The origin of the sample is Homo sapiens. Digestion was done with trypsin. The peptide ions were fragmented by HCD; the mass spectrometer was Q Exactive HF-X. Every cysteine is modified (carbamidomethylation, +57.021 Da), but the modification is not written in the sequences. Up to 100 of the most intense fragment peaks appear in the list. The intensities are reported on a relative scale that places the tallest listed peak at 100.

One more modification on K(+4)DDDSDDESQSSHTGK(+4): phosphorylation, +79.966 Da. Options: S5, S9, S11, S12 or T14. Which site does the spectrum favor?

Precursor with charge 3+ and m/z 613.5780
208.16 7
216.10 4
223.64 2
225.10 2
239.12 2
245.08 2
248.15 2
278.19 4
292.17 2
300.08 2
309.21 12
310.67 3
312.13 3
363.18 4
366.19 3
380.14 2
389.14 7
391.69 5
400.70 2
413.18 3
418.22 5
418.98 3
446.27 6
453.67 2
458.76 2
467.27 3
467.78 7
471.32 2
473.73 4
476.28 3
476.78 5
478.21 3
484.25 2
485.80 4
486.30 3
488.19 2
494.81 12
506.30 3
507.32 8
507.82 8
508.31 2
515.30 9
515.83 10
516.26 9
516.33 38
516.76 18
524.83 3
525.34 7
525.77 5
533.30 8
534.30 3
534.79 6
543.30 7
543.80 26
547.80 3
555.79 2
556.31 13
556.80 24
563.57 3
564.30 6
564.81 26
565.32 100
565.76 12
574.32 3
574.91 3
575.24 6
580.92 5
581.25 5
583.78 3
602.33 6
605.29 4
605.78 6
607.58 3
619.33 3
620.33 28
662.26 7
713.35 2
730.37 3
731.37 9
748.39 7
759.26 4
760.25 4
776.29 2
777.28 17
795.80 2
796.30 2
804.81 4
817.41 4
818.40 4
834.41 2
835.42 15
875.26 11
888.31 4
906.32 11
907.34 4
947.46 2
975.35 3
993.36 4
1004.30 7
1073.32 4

A fit to y8 at 835.42, b7 at 875.26 and b8 at 1004.30 is obtained with S5 and not with S9. There is a fit between y6 at 620.33, y8 at 835.42 and b7 at 875.26 and S5, and none between y6 at 620.33, y8 at 835.42 and b7 at 875.26 and S11. There is a fit between y6 at 620.33, y8 at 835.42 and b7 at 875.26 and S5, and none between y6 at 620.33, y8 at 835.42 and b7 at 875.26 and S12. The site is S5: K(+4)DDDS(ph)DDESQSSHTGK(+4).

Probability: 99%
Peak identities:
| m/z | ion |
|---|---|
| 620.33 | y6 |
| 777.28 | b7-H3PO4 |
| 835.42 | y8 |
| 309.21 | y3 |
| 875.26 | b7 |
| 906.32 | b8-H3PO4 |
| 731.37 | y7-NH3 |
| 533.30 | y5 |
| 1004.30 | b8 |
| 748.39 | y7 |
| 662.26 | b6-H3PO4 |
| 208.16 | y2 |
| 389.14 | b7-H3PO4++ |
| 446.27 | y4 |
| 602.33 | y6-H2O |
| 581.25 | precursor-H3PO4+++ 13C |
| 418.22 | y8++ |
| 580.92 | precursor-H3PO4+++ |
| 473.73 | y9-H2O++ |
| 817.41 | y8-H2O |
| 363.18 | b3 |
| 804.81 | y15-H3PO4++ |
| 818.40 | y8-NH3 |
| 993.36 | b9-H3PO4 |
| 1073.32 | b9-H2O |
| 413.18 | internal SSHT |
| 607.58 | precursor-H2O+++ |
| 366.19 | y7-NH3++ |
| 730.37 | y7-H2O |
| 312.13 | internal SSH |
| 478.21 | b4 |
| 310.67 | y6++ |
| 796.30 | b15-H3PO4++ 13C |
| 223.64 | y4++ |
| 248.15 | b2 |
| 453.67 | b8-H3PO4++ |
| 795.80 | b15-H3PO4++ |